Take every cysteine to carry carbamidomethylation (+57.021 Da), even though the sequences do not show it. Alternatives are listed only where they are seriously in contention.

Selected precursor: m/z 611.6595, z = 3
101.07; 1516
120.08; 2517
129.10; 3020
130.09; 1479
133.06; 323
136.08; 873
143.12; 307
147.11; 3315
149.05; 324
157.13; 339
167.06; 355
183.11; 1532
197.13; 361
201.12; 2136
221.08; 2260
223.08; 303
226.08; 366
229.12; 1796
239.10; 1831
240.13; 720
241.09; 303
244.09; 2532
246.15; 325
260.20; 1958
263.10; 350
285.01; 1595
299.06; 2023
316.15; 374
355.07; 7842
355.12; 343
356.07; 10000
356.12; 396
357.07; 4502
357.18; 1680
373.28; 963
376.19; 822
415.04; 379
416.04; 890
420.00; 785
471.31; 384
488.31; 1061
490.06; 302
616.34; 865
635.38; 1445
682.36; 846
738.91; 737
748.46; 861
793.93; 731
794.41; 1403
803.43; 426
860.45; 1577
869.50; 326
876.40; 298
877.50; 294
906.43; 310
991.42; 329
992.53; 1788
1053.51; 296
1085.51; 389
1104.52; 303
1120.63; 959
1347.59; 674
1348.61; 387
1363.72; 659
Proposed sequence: IDQLDQKDELFDIIK
Match confidence: secure, 99%
Alternatives: none in contention
Error: -0.0 ppm | Stretches of unproven order: D5-Q6
Explained peaks:
101.07 immonium Q
120.08 immonium F
129.10 y1-H2O
130.09 y1-NH3
147.11 y1
201.12 a2
229.12 b2
260.20 y2
357.18 b3
373.28 y3
376.19 internal LFD
488.31 y4
616.34 y10-NH3++
635.38 y5
682.36 y11++
738.91 y12++
748.46 y6
793.93 y13-H2O++
794.41 y13-NH3++
860.45 y14++
877.50 y7
992.53 y8
1085.51 b9
1120.63 y9
1363.72 y11

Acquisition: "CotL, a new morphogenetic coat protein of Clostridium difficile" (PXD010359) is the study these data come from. Sample species: Clostridioides difficile 630. Sample conditions: strain: 630; material: spores; extract: total spore proteins, urea 8 M. Proteolysis: trypsin. Tandem mass spectra were obtained on Q Exactive HF by means of HCD fragmentation.